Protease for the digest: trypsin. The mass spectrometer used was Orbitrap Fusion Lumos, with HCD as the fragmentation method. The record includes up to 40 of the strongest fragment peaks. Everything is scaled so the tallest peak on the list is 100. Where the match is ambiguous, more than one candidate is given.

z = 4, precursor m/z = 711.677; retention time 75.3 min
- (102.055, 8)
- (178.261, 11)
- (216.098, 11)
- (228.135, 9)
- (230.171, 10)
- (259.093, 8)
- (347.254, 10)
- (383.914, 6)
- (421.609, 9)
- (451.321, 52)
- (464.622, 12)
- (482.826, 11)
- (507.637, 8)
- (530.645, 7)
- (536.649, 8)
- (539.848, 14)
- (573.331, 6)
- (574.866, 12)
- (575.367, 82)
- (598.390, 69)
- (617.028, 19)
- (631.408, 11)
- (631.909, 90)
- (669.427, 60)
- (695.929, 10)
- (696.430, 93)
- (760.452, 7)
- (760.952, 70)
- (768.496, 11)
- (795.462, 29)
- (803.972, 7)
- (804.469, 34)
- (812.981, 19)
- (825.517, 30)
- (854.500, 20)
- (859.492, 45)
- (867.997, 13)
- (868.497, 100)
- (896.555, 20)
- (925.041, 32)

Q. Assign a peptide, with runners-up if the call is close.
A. (+304.21)-K(+304.21)VQGGALEESQLVAGVAFK(+304.21)
ID confidence: high

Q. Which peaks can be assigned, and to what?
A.
- y1, 451.321
- y2, 598.390
- y3, 669.427
- y4, 768.496
- y5, 825.517
- y6, 896.555
- b3 2+, 482.826
- b5 2+, 539.848
- b6 2+, 575.367
- b7 2+, 631.909
- b8 2+, 696.430
- b9 2+, 760.952
- b10 2+, 804.469
- b11 2+, 868.497
- b12 2+, 925.041
- b10-H2O 2+, 795.462
- b11-H2O 2+, 859.492
- int(SQ), 216.098
- int(VQ), 228.135
- int(EE), 259.093
- imm. E, 102.055

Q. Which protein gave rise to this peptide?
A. T-complex protein 1 subunit eta (Cct7, P80313), residues 199 to 217.